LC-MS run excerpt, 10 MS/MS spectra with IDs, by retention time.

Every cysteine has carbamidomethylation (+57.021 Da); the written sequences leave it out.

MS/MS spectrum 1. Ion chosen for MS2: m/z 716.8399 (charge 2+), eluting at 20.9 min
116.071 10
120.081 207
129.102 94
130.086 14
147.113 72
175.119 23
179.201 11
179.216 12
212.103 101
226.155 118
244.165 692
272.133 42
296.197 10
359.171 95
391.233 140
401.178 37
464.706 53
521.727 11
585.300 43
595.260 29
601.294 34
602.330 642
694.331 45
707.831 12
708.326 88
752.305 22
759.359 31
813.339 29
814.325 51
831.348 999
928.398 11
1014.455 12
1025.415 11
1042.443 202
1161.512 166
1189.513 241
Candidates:
  RDETVDDPNFPK	99%
Mass error: +1.6 ppm; Share of listed intensity explained: 96%; Neutral mass: 1431.665 Da
Fragment annotation: imm(F) (120.081), y1-H2O (129.102), y1-NH3 (130.086), y1 (147.113), internal PN (212.103), y2-H2O (226.155), y2 (244.165), b2 (272.133), internal PNF (359.171), y3 (391.233), b3 (401.178), b8(2+) (464.706), b9(2+) (521.727), y5-NH3 (585.300), b10(2+) (595.260), b5 (601.294), y5 (602.330), prec-H2O(2+) (707.831), prec-NH3(2+) (708.326), b7-H2O (813.339), b7-NH3 (814.325), b7 (831.348), b8 (928.398), a9 (1014.455), b9-NH3 (1025.415), b9 (1042.443), a10 (1161.512), b10 (1189.513)

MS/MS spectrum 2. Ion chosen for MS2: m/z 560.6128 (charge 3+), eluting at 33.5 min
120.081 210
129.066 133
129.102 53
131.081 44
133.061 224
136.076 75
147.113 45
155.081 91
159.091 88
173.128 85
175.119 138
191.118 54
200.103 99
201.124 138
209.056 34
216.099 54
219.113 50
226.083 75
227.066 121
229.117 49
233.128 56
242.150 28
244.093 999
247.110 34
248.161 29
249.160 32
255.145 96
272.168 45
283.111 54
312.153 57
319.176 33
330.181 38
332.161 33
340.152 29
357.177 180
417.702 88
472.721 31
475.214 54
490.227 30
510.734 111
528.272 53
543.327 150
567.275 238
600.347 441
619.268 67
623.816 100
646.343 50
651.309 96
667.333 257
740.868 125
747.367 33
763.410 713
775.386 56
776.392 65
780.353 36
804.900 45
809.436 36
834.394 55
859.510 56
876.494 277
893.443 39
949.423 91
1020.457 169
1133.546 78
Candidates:
  AGAFSIIADSKEEADR	99%
Mass error: +0.2 ppm; Share of listed intensity explained: 30%; Neutral mass: 1678.817 Da
Fragment annotation: imm(F) (120.081), b2 (129.066), y1 (175.119), b3 (200.103), y7(2+) (417.702), y8(2+) (475.214), y4 (490.227), y9(2+) (510.734), y10(2+) (567.275), y5 (619.268), y11(2+) (623.816), y12(2+) (667.333), y13(2+) (740.868), y6 (747.367), y14(2+) (776.392), y15(2+) (804.900), y7 (834.394), y8 (949.423), y9 (1020.457), y10 (1133.546)

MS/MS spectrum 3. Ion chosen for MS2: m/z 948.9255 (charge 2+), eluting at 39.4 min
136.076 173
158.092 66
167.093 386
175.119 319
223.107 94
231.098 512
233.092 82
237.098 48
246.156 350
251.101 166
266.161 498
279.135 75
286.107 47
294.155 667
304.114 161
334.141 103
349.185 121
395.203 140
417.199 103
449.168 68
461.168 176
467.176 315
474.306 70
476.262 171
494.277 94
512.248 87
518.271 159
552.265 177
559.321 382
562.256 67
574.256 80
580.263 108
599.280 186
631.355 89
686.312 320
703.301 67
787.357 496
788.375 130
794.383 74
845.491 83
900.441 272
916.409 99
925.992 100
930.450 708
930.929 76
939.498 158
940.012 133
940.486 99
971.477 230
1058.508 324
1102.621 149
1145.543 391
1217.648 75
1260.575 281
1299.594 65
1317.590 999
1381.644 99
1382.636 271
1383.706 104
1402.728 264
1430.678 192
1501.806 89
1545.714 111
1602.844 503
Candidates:
  YSTDLGDSSALTSSYSSR	99%
Mass error: -1.1 ppm; Share of listed intensity explained: 46%; Neutral mass: 1895.836 Da
Fragment annotation: imm(Y) (136.076), y1-NH3 (158.092), y1 (175.119), a2 (223.107), b2-H2O (233.092), b2 (251.101), internal STD (304.114), b3-H2O (334.141), y3 (349.185), internal STDL (417.199), b4-H2O (449.168), b4 (467.176), y4 (512.248), a5 (552.265), b5-H2O (562.256), b5 (580.263), y5 (599.280), y6 (686.312), y7 (787.357), y8 (900.441), y9 (971.477), y10 (1058.508), y11 (1145.543), y12 (1260.575), y13-H2O (1299.594), y13 (1317.590), y14 (1430.678), y15 (1545.714)

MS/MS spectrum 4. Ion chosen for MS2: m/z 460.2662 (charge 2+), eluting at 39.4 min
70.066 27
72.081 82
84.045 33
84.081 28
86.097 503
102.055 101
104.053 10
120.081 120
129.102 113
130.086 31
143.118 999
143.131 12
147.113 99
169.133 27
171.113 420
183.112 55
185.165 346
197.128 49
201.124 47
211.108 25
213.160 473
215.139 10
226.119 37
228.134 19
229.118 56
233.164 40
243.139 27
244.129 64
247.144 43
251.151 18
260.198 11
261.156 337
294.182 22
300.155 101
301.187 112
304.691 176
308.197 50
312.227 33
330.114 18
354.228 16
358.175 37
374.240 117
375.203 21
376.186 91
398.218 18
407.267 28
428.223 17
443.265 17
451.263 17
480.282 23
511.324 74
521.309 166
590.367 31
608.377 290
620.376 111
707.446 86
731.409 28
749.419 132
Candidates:
  GLEVFINK	99%
Mass error: +0.4 ppm; Share of listed intensity explained: 65%; Neutral mass: 918.518 Da
Fragment annotation: imm(V) (72.081), imm(E-H2O) (84.045), imm(K-NH3) (84.081), imm(L/I) (86.097), imm(E) (102.055), imm(F) (120.081), y1-H2O (129.102), y1-NH3 (130.086), a2 (143.118), y1 (147.113), b2 (171.113), internal EV-CO (201.124), internal EV-H2O (211.108), internal IN (228.134), internal EV (229.118), y2-NH3 (244.129), internal VF (247.144), y2 (261.156), b3 (300.155), internal EVF-H2O (358.175), y3 (374.240), internal FIN (375.203), internal EVF (376.186), prec-H2O(2+) (451.263), y4 (521.309), y5 (620.376), y6-H2O (731.409), y6 (749.419)
Probable co-eluting peptide: IVVPPLPGK [z=2] - b2 (213.160), y3 (301.187), b3 (312.227), y5 (511.324), y6 (608.377), y7 (707.446)

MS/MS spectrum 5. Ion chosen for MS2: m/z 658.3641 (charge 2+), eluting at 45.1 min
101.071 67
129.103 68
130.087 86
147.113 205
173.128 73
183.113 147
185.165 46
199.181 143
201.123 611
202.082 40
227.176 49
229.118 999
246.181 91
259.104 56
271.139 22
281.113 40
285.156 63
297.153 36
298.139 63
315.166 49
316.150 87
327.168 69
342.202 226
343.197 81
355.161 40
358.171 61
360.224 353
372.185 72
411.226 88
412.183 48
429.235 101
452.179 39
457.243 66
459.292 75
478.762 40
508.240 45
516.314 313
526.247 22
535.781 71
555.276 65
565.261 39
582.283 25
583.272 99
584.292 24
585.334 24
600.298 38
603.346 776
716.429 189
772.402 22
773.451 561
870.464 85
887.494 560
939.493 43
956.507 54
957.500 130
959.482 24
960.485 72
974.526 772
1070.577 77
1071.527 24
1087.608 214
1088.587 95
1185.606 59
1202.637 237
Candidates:
  IDLSNGLSGVNVK	99%
Mass error: -0.5 ppm; Share of listed intensity explained: 85%; Neutral mass: 1314.714 Da
Fragment annotation: y1-H2O (129.103), y1-NH3 (130.087), y1 (147.113), a2 (201.123), internal SN (202.082), b2 (229.118), y2 (246.181), internal SNG (259.104), internal GVN (271.139), internal NGL (285.156), internal DLS-H2O (298.139), internal LSN (315.166), internal DLS (316.150), b3 (342.202), y3-NH3 (343.197), internal SGVN (358.171), y3 (360.224), internal LSNG (372.185), b4-H2O (411.226), b4 (429.235), y4 (459.292), y10-H2O(2+) (478.762), y5 (516.314), b5-NH3 (526.247), b6-H2O (582.283), b6-NH3 (583.272), y6-H2O (585.334), b6 (600.298), y6 (603.346), y7 (716.429), y8 (773.451), y9-NH3 (870.464), y9 (887.494), b10 (956.507), y10-NH3 (957.500), y10 (974.526), y11-NH3 (1070.577), y11 (1087.608), y12-NH3 (1185.606), y12 (1202.637)

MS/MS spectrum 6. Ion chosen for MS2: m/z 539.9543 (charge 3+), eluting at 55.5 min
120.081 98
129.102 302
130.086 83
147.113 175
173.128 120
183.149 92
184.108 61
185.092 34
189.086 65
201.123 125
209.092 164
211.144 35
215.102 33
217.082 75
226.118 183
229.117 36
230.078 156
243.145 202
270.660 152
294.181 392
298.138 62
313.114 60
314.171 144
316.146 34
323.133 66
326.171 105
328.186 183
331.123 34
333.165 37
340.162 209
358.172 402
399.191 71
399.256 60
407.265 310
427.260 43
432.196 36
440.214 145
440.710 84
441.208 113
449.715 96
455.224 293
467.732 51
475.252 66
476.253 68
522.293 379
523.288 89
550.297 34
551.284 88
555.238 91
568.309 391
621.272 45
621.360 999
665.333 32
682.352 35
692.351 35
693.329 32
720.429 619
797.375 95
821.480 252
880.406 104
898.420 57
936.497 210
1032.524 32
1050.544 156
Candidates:
  NKDPLNDTVVDLFK	99%
Mass error: +0.1 ppm; Share of listed intensity explained: 87%; Neutral mass: 1616.841 Da
Fragment annotation: imm(F) (120.081), y1-H2O (129.102), y1-NH3 (130.086), y1 (147.113), internal TV-CO (173.128), internal PL-CO (183.149), internal DT-CO (189.086), internal TV (201.123), internal PL (211.144), internal VD (215.102), internal DT (217.082), b2-NH3 (226.118), internal DL (229.117), internal ND (230.078), b2 (243.145), y2 (294.181), internal NDT-H2O (313.114), internal VVD (314.171), internal DPL (326.171), internal VDL (328.186), internal NDT (331.123), b6-NH3(2+) (333.165), b3-H2O (340.162), b3 (358.172), b7(2+) (399.191), y3 (407.265), internal DPLN (440.214), b8-H2O(2+) (440.710), b8-NH3(2+) (441.208), b8(2+) (449.715), b4 (455.224), internal VDLF (475.252), y4 (522.293), b5-H2O (550.297), b5-NH3 (551.284), b5 (568.309), y5 (621.360), b6 (682.352), y6 (720.429), b7 (797.375), y7 (821.480), b8-H2O (880.406), b8 (898.420), y8 (936.497), y9-H2O (1032.524), y9 (1050.544)

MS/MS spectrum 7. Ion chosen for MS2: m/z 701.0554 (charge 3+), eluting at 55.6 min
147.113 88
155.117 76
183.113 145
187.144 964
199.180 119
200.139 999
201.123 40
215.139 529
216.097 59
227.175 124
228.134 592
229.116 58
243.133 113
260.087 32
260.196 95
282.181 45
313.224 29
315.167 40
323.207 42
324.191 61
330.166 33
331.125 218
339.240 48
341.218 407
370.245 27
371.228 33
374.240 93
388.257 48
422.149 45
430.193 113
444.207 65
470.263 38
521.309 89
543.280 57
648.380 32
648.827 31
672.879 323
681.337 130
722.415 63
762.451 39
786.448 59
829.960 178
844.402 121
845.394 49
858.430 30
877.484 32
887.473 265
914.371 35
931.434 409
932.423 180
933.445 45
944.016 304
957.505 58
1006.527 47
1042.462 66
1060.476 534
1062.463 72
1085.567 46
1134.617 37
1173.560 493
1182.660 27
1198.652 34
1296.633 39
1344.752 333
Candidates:
  TLIDSGAVPLKEDQFVQIK	99%
Mass error: -1.1 ppm; Share of listed intensity explained: 40%; Neutral mass: 2100.144 Da
Fragment annotation: y1 (147.113), a2 (187.144), b2 (215.139), internal SGA (216.097), internal DSG (260.087), y2 (260.196), internal SGAV (315.167), internal DSGA (331.125), internal PLK (339.240), y3-H2O (370.245), y3-NH3 (371.228), y3 (388.257), y11(2+) (672.879), y12(2+) (722.415), y6 (762.451), y14(2+) (786.448), y15(2+) (829.960), y7 (877.484), y16(2+) (887.473), y17(2+) (944.016), y8 (1006.527), y9 (1134.617), y11 (1344.752)
Probable co-eluting peptide: NLLESYCFNIK [z=2] - b2 (228.134), b3 (341.218), y3 (374.240), b4 (470.263), y4 (521.309), y5 (681.337), y6 (844.402), y7 (931.434), y8 (1060.476), y9 (1173.560)

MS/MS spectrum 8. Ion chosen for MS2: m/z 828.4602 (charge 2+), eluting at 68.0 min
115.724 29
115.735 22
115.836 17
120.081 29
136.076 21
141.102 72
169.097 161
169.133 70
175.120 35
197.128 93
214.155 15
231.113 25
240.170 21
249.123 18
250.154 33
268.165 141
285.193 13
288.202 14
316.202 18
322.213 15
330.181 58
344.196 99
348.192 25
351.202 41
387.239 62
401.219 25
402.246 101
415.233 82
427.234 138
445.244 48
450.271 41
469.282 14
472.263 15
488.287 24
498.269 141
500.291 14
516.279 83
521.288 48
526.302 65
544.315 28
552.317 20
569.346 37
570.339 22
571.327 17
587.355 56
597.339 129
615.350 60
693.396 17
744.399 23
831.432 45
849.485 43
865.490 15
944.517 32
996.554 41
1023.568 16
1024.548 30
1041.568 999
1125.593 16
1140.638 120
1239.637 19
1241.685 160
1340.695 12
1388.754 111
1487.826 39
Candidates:
  APVFTVPLSNIDNLR	99%
Mass error: +1.0 ppm; Share of listed intensity explained: 81%; Neutral mass: 1654.906 Da
Fragment annotation: imm(F) (120.081), a2 (141.102), b2 (169.097), internal PV-CO (169.133), y1 (175.120), internal PV (197.128), internal FT-H2O (231.113), a3 (240.170), internal FT (249.123), b3-H2O (250.154), b3 (268.165), y2 (288.202), internal VFT-H2O (330.181), internal PVF (344.196), internal VFT (348.192), a4 (387.239), y3 (402.246), b4 (415.233), internal PVFT (445.244), a5 (488.287), b5-H2O (498.269), b5 (516.279), y9(2+) (521.288), internal PVFTV (544.315), a6 (587.355), b6-H2O (597.339), b6 (615.350), y6 (744.399), y7 (831.432), y8 (944.517), y9-NH3 (1024.548), y9 (1041.568), y10 (1140.638), y11 (1241.685), y12 (1388.754), y13 (1487.826)
Probable co-eluting peptide: DTTTNEFGVEIYLR [z=2] - y5 (693.396), y7 (849.485), y8 (996.554), y9 (1125.593), y10 (1239.637)

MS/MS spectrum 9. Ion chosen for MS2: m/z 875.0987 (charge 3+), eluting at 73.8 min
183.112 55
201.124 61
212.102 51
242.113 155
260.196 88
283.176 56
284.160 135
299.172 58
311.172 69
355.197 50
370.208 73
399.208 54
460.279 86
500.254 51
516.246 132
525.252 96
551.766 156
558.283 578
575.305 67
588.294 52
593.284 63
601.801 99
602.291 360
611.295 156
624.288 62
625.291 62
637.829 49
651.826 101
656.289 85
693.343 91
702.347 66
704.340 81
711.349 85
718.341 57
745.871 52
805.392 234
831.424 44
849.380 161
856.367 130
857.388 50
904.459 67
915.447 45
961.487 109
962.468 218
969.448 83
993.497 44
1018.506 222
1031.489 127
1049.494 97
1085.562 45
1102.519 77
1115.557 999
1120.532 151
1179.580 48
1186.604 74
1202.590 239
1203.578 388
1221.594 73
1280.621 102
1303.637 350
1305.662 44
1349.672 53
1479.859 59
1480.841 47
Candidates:
  MPGITSFDLSATVTSPGGVTEDAEIK	98%
Mass error: +0.3 ppm; Share of listed intensity explained: 65%; Neutral mass: 2622.274 Da
Fragment annotation: internal LS-H2O (183.112), internal LS (201.124), internal PGG (212.102), internal SPG (242.113), y2 (260.196), internal PGGV (311.172), b4 (399.208), y4 (460.279), b5 (500.254), y11(2+) (558.283), y5 (575.305), y12-NH3(2+) (593.284), y12(2+) (601.801), y14-NH3(2+) (693.343), y6 (704.340), y7 (805.392), y17(2+) (831.424), b8 (849.380), y8 (904.459), y9 (961.487), b9 (962.468), y10 (1018.506), b10-H2O (1031.489), b10 (1049.494), b11-H2O (1102.519), y11 (1115.557), b11 (1120.532), y12 (1202.590), b12-H2O (1203.578), b12 (1221.594), y13 (1303.637)

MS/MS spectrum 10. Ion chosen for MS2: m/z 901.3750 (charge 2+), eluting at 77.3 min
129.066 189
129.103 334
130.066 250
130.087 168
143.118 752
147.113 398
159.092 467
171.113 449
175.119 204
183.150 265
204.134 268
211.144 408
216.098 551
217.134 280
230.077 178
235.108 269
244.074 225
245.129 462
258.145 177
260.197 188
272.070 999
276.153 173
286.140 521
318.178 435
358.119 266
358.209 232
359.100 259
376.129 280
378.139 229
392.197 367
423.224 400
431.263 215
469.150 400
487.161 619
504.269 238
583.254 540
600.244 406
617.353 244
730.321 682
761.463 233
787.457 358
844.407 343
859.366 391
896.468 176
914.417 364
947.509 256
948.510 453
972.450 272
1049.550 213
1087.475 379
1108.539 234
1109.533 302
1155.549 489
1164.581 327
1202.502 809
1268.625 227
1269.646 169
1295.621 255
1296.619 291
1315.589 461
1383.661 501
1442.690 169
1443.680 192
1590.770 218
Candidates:
  (pyro)-QCSQLDDLEFCFEK	99%
Mass error: +1.1 ppm; Share of listed intensity explained: 39%; Neutral mass: 1800.735 Da
Fragment annotation: y1-H2O (129.103), y1-NH3 (130.087), y1 (147.113), a2 (244.074), y2-H2O (258.145), b2 (272.070), y2 (276.153), internal CSQ-H2O (358.119), b3 (359.100), internal CSQ (376.129), y3 (423.224), b4-H2O (469.150), b4 (487.161), y4 (583.254), b5 (600.244), y5 (730.321), y6 (859.366), y7 (972.450), y8 (1087.475), y9 (1202.502), y10 (1315.589)

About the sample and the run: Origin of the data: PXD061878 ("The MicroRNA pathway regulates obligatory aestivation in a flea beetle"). Biological source: Psylliodes chrysocephalus. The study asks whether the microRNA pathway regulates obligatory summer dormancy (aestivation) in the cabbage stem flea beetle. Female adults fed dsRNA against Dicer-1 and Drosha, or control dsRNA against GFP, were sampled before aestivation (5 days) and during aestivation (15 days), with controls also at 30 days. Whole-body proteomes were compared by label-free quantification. Recorded for this sample: material: whole body, adult females (pool of 4). Digestion was done with trypsin. Fragmentation was carried out by HCD, with Q Exactive as the instrument.